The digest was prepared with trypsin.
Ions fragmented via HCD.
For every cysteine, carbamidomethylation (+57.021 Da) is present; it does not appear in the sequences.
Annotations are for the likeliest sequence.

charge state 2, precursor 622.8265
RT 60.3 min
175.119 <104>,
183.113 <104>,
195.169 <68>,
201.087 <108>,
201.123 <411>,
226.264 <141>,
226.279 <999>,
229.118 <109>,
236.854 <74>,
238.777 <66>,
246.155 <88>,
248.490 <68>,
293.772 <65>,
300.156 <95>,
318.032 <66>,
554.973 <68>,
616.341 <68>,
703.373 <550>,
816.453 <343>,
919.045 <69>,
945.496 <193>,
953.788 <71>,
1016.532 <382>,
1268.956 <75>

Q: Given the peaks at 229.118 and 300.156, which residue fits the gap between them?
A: Between the peaks lies a gap of 71.038, matching alanine (A), for which the residue mass is 71.037.

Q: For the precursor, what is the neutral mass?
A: From (m/z − 1.00728) × 2 we get 1243.638 Da.

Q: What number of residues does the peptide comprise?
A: It has 11 residues.

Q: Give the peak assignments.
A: 175.119 y1+; 246.155 y2+; 616.341 y5+; 703.373 y6+; 816.453 y7+; 945.496 y8+; 1016.532 y9+; 229.118 b2+; 300.156 b3+; 201.123 a2+; 201.087 internal AE

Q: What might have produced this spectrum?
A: EVAELSEQLAR
Estimated confidence: very high